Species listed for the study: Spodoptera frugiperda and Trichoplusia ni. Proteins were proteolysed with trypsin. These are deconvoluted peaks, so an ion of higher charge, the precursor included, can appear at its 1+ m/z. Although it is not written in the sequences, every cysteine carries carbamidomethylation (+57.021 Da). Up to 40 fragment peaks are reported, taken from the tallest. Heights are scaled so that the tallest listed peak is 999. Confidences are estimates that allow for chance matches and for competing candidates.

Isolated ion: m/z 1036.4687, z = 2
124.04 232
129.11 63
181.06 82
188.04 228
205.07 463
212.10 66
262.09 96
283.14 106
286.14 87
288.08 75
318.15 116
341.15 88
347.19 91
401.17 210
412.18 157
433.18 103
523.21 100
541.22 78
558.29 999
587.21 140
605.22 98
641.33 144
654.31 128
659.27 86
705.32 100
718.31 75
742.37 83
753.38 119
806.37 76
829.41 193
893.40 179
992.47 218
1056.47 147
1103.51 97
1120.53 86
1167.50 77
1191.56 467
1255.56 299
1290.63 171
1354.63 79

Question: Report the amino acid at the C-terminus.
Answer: Lysine, K.

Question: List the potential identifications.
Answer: GM(ox)LDGDLVAQYSTM(ox)PNAEK (near certain, 99%)

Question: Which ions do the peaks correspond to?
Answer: {"y3": 347.19, "y5": 558.29, "y6": 705.32, "y7": 806.37, "y8": 893.40, "y9": 1056.47, "y11": 1255.56, "y12": 1354.63, "b3": 318.15, "b4": 433.18, "b6": 605.22, "b7": 718.31, "y6-CH4SO": 641.33, "y7-CH4SO": 742.37, "y8-CH4SO": 829.41, "y9-CH4SO": 992.47, "y10-CH4SO": 1120.53, "y10-NH3": 1167.50, "y11-CH4SO": 1191.56, "y12-CH4SO": 1290.63, "b6-CH4SO": 541.22, "b6-H2O": 587.21, "b7-CH4SO": 654.31, "b8-CH4SO": 753.38, "internal PN": 212.10, "internal PNA": 283.14, "internal LDG": 286.14, "internal DGD": 288.08, "internal LDGD": 401.17, "internal PNAE": 412.18}

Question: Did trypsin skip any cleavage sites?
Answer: None present.

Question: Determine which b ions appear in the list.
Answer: b3, b4, b6 and b7.

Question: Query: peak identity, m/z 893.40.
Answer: Peak at m/z 893.40, assigned y8: the last 8 residues (STMPNAEK), charge 1+.